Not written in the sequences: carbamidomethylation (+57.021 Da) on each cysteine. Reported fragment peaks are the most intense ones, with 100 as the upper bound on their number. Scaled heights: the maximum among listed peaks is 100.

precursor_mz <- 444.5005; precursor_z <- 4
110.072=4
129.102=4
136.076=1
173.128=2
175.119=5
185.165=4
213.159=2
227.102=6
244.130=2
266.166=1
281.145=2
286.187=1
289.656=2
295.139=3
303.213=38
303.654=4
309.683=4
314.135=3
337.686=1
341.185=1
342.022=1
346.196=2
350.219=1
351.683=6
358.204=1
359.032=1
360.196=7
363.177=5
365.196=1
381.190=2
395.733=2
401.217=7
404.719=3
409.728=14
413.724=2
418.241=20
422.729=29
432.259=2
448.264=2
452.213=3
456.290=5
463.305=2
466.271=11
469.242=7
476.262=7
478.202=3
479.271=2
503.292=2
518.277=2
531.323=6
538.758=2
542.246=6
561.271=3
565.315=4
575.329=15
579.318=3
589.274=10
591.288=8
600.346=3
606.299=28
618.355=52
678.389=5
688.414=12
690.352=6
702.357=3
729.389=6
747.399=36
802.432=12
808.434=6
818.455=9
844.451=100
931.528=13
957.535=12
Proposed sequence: KDPQHIVLPESLDKR
Chance of being right: 99%
Other contenders: none close
Modifications: none | Chemical formula: C78H131N23O24 | Calculated monoisotopic mass: 1773.9737 Da | Mass error: -0.5 ppm | Order not shown by the fragments: K1-D2
Fragment ions:
y1	175.119
y2	303.213
y3	418.241
y4	531.323
y4++	266.166
y5	618.355
y5++	309.683
y6	747.399
y7	844.451
y7++	422.729
y8	957.535
y8++	479.271
b2	244.130
b3	341.185
b4	469.242
b5	606.299
b5++	303.654
b6++	360.196
b7	818.455
b7++	409.728
b8	931.528
b8++	466.271
b10++	579.318
y2-NH3	286.187
y3-NH3	401.217
y5-H2O	600.346
y6-H2O	729.389
y6-H2O++	365.196
y7-H2O++	413.724
b2-NH3	227.102
b4-NH3	452.213
b5-NH3	589.274
b5-NH3++	295.139
b6-NH3	702.357
b6-NH3++	351.683
int IV-CO	185.165
int IV	213.159
int PES	314.135
int HIV	350.219
int PQH	363.177
int HIVL	463.305
int PQHI	476.262
int DPQH	478.202
int PESLD	542.246
int PQHIV	575.329
int PQHIVL	688.414
imm(H)	110.072

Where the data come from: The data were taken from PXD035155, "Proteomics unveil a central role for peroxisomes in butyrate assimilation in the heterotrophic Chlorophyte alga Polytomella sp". The sample derives from Polytomella sp. SAG 198.80. Digestion of the proteins employed trypsin. Run on Q Exactive HF.